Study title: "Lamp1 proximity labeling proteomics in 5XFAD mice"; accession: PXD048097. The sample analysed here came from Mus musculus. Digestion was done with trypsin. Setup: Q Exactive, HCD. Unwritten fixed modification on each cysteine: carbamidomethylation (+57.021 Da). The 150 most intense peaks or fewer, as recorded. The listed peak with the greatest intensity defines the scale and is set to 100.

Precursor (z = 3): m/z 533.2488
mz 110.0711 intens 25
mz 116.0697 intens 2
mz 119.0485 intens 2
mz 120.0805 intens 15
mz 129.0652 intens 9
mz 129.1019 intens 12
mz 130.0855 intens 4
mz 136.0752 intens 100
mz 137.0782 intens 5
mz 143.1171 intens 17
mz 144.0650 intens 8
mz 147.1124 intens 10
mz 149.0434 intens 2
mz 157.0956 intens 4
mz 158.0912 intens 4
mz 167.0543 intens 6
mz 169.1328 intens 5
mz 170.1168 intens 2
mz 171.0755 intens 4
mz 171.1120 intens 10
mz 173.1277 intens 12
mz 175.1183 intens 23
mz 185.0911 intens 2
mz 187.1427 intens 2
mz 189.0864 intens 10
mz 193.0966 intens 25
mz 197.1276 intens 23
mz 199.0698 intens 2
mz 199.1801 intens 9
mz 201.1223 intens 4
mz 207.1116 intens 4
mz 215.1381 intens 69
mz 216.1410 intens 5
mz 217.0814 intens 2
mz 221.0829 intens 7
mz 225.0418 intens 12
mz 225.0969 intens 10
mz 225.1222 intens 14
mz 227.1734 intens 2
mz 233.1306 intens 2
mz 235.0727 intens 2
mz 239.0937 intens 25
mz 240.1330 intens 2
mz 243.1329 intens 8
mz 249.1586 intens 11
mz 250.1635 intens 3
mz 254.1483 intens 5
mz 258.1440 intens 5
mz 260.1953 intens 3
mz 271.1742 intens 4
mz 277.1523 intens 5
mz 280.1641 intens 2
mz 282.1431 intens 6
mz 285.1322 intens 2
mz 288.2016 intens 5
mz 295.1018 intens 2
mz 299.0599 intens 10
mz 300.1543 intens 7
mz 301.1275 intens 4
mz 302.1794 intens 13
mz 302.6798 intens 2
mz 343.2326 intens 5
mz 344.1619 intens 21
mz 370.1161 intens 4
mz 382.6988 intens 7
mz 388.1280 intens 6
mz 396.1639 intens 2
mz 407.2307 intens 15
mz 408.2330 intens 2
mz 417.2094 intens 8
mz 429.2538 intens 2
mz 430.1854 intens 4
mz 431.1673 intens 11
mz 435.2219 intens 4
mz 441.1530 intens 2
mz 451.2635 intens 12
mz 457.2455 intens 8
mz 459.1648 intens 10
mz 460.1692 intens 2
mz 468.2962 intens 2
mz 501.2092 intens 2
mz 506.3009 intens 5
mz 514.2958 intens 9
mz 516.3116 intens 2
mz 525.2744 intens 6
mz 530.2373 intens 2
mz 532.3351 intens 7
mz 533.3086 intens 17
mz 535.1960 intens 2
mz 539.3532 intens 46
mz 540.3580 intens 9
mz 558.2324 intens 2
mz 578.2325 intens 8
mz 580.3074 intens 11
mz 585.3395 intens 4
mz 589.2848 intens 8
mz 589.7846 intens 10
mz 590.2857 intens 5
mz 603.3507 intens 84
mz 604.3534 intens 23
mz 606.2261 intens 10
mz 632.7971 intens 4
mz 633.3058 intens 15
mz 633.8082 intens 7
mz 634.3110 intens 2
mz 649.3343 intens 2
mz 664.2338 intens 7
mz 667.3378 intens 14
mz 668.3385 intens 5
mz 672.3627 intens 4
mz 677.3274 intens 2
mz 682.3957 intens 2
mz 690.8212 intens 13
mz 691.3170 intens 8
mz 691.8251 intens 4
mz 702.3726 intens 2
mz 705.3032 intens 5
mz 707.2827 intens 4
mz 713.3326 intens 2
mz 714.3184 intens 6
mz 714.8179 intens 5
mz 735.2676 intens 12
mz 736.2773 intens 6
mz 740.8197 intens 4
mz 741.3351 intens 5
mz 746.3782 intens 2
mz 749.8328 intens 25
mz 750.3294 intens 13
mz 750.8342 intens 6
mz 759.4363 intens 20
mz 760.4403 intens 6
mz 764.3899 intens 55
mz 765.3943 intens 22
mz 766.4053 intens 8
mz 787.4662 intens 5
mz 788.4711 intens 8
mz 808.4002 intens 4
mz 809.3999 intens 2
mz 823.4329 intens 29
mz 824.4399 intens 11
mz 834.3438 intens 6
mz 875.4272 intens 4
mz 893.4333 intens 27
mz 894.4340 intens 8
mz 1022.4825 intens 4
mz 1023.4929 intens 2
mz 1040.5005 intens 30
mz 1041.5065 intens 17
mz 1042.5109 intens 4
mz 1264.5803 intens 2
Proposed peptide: VAM(+31.99)SHFEPSEYIR 0.90
PTMs: dioxidation on M3 | Formula: C70H104N18O23S | Theoretical neutral mass: 1596.7242 Da | Precursor mass error: +0.2 ppm | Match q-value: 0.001 | Protein match: Aconitate hydratase, mitochondrial (Aco2, Q99KI0) | Protein positions: 32-44 | Protein's organism: Mus musculus | Neutral mass: 1596.725 Da | Order not shown by the fragments: none
Annotation: 110.0711 = immonium H; 120.0805 = immonium F; 136.0752 = immonium Y; 137.0782 = immonium Y M+1; 143.1171 = a2; 158.0912 = y1-17; 171.1120 = b2; 175.1183 = y1; 271.1742 = y2-17; 282.1431 = y4-17^2; 288.2016 = y2; 370.1161 = internal M(+31.99)SH-18; 382.6988 = y6^2; 388.1280 = internal M(+31.99)SH; 451.2635 = y3; 459.1648 = internal AM(+31.99)SH; 460.1692 = internal AM(+31.99)SH M+1; 501.2092 = internal SHFE; 530.2373 = a5; 535.1960 = internal M(+31.99)SHF; 558.2324 = b5; 580.3074 = y4; 589.2848 = y9^2; 589.7846 = y9^2 M+1; 590.2857 = y9^2 M+2; 632.7971 = y10^2; 649.3343 = y5-18; 667.3378 = y5; 668.3385 = y5 M+1; 705.3032 = b6; 714.3184 = y11^2; 714.8179 = y11^2 M+1; 740.8197 = y12-18^2; 746.3782 = y6-18; 749.8328 = y12^2; 750.3294 = y12^2 M+1; 750.8342 = y12^2 M+2; 764.3899 = y6; 765.3943 = y6 M+1; 834.3438 = b7; 875.4272 = y7-18; 893.4333 = y7; 894.4340 = y7 M+1; 1022.4825 = y8-18; 1023.4929 = y8-18 M+1; 1040.5005 = y8; 1041.5065 = y8 M+1; 1042.5109 = y8 M+2; 1264.5803 = y10